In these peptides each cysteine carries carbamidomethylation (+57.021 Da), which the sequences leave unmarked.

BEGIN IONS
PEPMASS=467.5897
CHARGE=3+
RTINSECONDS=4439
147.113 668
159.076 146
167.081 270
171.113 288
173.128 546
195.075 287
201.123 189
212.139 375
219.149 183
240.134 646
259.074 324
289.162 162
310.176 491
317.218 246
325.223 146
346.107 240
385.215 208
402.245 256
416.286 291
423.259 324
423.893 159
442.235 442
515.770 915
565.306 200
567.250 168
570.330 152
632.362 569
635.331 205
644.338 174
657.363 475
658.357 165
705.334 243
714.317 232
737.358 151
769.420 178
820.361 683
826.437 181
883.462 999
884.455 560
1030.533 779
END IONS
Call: LGTVFGGHSEVGLK
Est. probability: 0.99
Also possible: none in contention
PTMs: none | Chemical formula: C63H101N17O19 | Theoretical neutral mass: 1399.7460 Da | Error: +0.9 ppm | Share of listed intensity explained: 52% | Backbone bonds with an ion: 11 of 13 | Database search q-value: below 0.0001 | Order not shown by the fragments: S9-E10, G12-L13
Fragment ions: {"147.113": "y1", "159.076": "GT internal", "171.113": "b2", "173.128": "TV-CO internal", "201.123": "TV internal", "317.218": "y3", "385.215": "y7++", "416.286": "y4", "442.235": "y9++", "515.770": "y10++", "565.306": "y11++", "632.362": "y6", "635.331": "y13-H2O++", "644.338": "y13++", "769.420": "y7", "826.437": "y8", "883.462": "y9", "1030.533": "y10"}

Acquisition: Conditions of this sample: organism: Bdellovibrio bacteriovorus; material: cells; extract: whole cell extract; method: Q Exactive, HCD, 120 min gradient. Cleaved with trypsin. The spectra were recorded with HCD fragmentation.